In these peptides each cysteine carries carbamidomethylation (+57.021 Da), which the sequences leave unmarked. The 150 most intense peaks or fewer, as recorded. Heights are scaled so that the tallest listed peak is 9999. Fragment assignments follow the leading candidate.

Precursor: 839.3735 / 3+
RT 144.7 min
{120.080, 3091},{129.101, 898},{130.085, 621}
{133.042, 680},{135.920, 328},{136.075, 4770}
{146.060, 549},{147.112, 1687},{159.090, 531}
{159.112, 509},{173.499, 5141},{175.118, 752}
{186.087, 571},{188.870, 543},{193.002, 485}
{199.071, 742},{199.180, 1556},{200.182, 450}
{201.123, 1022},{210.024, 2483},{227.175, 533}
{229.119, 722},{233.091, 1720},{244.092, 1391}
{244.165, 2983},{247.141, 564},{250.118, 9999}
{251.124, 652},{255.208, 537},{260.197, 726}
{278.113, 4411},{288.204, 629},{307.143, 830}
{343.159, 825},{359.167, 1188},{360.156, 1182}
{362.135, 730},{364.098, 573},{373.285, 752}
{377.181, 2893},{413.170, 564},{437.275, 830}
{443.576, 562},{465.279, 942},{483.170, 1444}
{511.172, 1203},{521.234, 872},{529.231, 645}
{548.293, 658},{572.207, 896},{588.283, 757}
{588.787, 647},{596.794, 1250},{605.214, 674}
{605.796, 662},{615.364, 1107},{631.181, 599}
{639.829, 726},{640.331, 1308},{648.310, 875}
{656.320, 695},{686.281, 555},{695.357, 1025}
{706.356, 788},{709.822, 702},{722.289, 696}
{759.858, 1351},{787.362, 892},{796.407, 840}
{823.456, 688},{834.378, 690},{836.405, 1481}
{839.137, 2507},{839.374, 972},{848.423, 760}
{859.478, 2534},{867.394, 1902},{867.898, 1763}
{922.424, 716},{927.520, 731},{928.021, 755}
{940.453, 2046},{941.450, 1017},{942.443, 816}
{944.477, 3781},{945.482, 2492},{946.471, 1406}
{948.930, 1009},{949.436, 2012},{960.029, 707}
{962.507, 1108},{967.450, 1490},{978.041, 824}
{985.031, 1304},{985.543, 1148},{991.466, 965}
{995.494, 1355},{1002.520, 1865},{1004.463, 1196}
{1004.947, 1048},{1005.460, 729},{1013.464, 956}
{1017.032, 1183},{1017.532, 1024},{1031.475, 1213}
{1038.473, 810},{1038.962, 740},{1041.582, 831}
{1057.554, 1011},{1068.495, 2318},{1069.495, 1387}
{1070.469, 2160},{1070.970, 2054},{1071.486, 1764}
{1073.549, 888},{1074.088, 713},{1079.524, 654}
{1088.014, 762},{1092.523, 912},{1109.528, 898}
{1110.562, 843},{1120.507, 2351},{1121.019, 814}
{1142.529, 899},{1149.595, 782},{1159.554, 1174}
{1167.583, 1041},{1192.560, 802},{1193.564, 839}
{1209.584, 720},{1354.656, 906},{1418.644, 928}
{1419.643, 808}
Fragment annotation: y(1)-H2O 129.101, y(1)-NH3 130.085, imm. C(cam) 133.042, imm. Y 136.075, y(1) 147.112, y(2) 244.165, a(2) 250.118, a(2)+i 251.124, b(2) 278.113, VDQ internal 343.159, b(3)-H2O 359.167, b(3)-NH3 360.156, b(3) 377.181, y(5) 656.320, y(11)(2+) 709.822, y(6) 787.362, precursor(3+) 839.374, y(14)(2+) 867.394, y(14)(2+)+i 867.898, y(15)(2+) 948.930, y(15)(2+)+i 949.436, y(8) 1031.475, y(17)-CH4SO(2+) 1038.473, y(17)(2+) 1070.469, y(17)(2+)+i 1070.970, y(9)-NH3 1142.529, y(9) 1159.554, y(11) 1418.644, y(11)+i 1419.643
Peptide call: NYVDQYSEVCVQMLMHM(ox)QPK
How sure: more likely than not
Could also be: NYVDQYSEVCVQMLM(ox)HMQPK (less likely)
The site of the modification is ambiguous.
From protein: Prosaposin (Psap, Q8BFQ1) | Protein positions: 242-261 | Protein's organism: Mus musculus | Observed mass: 2515.099 Da

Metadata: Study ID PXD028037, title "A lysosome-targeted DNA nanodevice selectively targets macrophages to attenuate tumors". This one is from Mus musculus. The protease used was trypsin. Acquisition details: instrument Orbitrap Fusion Lumos, fragmentation HCD.